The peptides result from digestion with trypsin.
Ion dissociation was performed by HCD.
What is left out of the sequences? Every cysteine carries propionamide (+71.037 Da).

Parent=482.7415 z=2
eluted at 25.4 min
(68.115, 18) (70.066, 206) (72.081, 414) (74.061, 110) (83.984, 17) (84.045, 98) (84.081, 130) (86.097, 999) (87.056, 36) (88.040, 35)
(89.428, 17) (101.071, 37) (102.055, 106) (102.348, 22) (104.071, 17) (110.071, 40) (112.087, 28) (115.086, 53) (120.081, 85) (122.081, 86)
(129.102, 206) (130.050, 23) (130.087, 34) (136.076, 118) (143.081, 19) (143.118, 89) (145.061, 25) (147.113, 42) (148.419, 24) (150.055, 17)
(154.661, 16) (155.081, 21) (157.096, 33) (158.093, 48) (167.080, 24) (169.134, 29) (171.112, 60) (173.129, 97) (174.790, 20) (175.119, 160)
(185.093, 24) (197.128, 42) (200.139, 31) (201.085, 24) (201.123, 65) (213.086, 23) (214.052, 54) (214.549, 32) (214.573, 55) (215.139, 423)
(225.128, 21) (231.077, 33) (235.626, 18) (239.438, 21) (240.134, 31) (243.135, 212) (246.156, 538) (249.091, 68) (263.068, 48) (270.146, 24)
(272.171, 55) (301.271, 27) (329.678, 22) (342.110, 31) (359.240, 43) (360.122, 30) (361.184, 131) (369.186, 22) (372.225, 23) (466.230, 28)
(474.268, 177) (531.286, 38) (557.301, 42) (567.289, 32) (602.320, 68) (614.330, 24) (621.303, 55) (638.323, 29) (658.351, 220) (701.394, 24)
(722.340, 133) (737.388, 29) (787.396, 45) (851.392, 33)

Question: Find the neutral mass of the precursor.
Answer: 963.468 Da; that is (m/z − 1.00728) times 2.

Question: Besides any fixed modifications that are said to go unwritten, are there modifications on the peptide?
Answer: Yes, namely oxidation on M4.

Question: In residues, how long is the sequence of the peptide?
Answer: The peptide is 8 residues long.

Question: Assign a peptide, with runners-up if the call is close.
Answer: LETM(+15.99)IDAR
Probability correct: 0.99
Other candidates: none

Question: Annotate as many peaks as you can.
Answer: 175.119 y1+, 246.156 y2+, 361.184 y3+, 474.268 y4+, 621.303 y5+, 851.392 y7+, 243.135 b2+, 158.093 y1-NH3+, 557.301 y5-CH4SO+, 658.351 y6-CH4SO+, 787.396 y7-CH4SO+, 215.139 a2+, 231.077 internal-TM(+15.99)-H2O, 249.091 internal-TM(+15.99), 74.061 imm(T), 84.045 imm(E-H2O), 86.097 imm(L/I), 88.040 imm(D), 102.055 imm(E), 112.087 imm(R-NH3)